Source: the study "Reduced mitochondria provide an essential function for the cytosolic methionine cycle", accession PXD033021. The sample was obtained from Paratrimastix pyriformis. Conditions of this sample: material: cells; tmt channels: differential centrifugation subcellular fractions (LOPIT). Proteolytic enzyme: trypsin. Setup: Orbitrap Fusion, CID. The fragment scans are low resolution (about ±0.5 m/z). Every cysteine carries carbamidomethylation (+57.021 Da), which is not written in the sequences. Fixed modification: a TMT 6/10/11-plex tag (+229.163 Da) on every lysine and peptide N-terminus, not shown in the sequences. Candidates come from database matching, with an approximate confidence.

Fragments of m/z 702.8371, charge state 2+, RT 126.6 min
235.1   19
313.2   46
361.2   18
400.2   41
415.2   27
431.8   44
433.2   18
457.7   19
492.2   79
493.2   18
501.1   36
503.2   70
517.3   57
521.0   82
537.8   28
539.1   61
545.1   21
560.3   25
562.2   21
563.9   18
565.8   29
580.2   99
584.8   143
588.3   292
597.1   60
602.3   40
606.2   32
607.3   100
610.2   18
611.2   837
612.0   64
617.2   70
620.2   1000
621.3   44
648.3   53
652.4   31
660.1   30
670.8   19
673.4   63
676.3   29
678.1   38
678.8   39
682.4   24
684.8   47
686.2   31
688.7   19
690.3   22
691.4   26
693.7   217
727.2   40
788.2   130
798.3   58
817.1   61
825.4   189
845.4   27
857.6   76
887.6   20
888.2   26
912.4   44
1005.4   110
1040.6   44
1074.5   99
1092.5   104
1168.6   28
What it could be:
1) EGTALSGCSFF [very strong, 99%]
PTMs: only the fixed ones | Calculated mass: 1403.6594 Da | Cleavages seen: 6 of 10 | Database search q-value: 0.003 | Protein: Phosphorylase superfamily protein (PAPYR_2358, A0ABQ8UQ64) | Order not shown by the fragments: E1-T3, L5-S6
Annotation:
mz,ion
313.2,y2+
400.2,y3+
617.2,y5+
888.2,y8+
517.3,b3+
588.3,b4+
788.2,b6+
845.4,b7+
1005.4,b8+
1092.5,b9+
686.2,y6-H2O+
1074.5,b9-H2O+
673.4,a5+
693.7,precursor-H2O++